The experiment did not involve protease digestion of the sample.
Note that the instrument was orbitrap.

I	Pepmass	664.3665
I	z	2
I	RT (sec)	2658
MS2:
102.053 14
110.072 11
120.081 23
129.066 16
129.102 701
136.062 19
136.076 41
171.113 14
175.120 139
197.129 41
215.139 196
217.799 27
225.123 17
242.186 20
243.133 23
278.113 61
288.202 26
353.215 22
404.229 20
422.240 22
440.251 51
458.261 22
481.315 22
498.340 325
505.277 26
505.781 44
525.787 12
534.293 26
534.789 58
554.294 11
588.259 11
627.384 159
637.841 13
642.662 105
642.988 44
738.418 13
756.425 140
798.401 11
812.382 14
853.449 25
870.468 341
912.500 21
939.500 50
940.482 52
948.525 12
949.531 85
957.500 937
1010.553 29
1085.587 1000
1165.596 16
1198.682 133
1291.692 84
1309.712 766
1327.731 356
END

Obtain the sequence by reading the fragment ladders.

For precursor m/z 664.3665 and charge 2+: neutral mass 1326.718 Da.

With water plus a proton (19.018) as the starting point, the y ladder from the C-terminus reads:
y1 175.120: +156.102 = R
y2 288.202: +113.082 = L/I
y4 498.340: +210.138 = a gap (could be L/I + P, in either order)
y5 627.384: +129.044 = E
y6 756.425: +129.041 = E
y7 870.468: +114.043 = N
y8 957.500: +87.032 = S
y9 1085.587: +128.087 = K
y10 1198.682: +113.095 = L/I
Last y ion to whole peptide (MH+): 129.04 = E

b fragments, read from the N-terminus, starting with one proton (1.007):
b2 243.133: +242.126 = a gap (could be E + L/I, or K + N, in either order)
b4 458.261: +215.128 = a gap (could be K + S, in either order)

Reading, N- to C-terminus: ELKSNEE[gap 210.138]LR (unresolved stretches are given as masses). Mass does not tell L from I, so L stands for either.

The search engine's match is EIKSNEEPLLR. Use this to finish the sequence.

Gap 210.138 -> PL (210.137)
Whole peptide: calculated 1326.714 Da, measured 1326.718.

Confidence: very high, 99%
What each peak is: 102.053 a1, 175.120 y1, 215.139 a2, 225.123 b2-H2O, 242.186 IK internal, 243.133 b2, 288.202 y2, 353.215 b3-H2O, 440.251 b4-H2O, 458.261 b4, 481.315 y4-NH3, 498.340 y4, 534.293 y9-H2O++, 534.789 y9-NH3++, 554.294 b5-H2O, 627.384 y5, 738.418 y6-H2O, 756.425 y6, 812.382 b7-H2O, 853.449 y7-NH3, 870.468 y7, 939.500 y8-H2O, 940.482 y8-NH3, 957.500 y8, 1085.587 y9, 1198.682 y10